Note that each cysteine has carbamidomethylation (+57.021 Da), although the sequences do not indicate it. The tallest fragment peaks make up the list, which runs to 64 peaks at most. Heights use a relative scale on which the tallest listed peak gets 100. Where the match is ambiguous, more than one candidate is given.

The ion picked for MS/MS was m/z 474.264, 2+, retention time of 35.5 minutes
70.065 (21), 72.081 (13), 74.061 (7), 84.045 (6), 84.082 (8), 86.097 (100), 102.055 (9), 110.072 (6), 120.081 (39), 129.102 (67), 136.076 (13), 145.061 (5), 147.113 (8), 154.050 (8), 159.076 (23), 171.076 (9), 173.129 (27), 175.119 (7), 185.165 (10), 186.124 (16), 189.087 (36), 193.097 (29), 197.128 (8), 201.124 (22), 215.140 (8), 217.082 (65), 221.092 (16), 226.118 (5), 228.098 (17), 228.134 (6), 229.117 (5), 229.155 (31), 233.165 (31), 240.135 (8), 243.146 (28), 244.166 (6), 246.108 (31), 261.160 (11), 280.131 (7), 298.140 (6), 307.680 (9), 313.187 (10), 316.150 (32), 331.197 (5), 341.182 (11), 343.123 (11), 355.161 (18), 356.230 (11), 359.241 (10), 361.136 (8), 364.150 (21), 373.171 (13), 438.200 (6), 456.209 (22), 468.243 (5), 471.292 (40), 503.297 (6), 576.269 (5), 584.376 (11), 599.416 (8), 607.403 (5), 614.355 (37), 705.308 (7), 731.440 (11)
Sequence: SEFIGGKPL
ID confidence: 95%
Theoretical neutral mass: 946.5124 Da
Explained intensity: 40%
Backbone bonds with an ion: 4 of 8
Residues whose order the peaks leave open: S1-E2, G5-K7, P8-L9
Labelled peaks:
  86.097 imm L/I
  217.082 b(2)+
  471.292 y(5)+
  120.081 imm F
  189.087 a(2)+
  229.155 y(2)+
  243.146 int(GGK)
  364.150 b(3)+
  70.065 imm P
  731.440 y(7)+
  584.376 y(6)+
  356.230 int(IGGK)
  102.055 imm E
  84.082 imm K-NH3
  84.045 imm E-H2O
  228.134 int(IGG)

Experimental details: The sample comes from Sordaria macrospora. Conditions of this sample: strain: R19027 (wild type); genotype: wild type; genome: PRJNA391581; material: mycelium; time: 7 days; medium: BMM liquid medium; method: trypsin digestion, pH 8. enzyme=trypsin.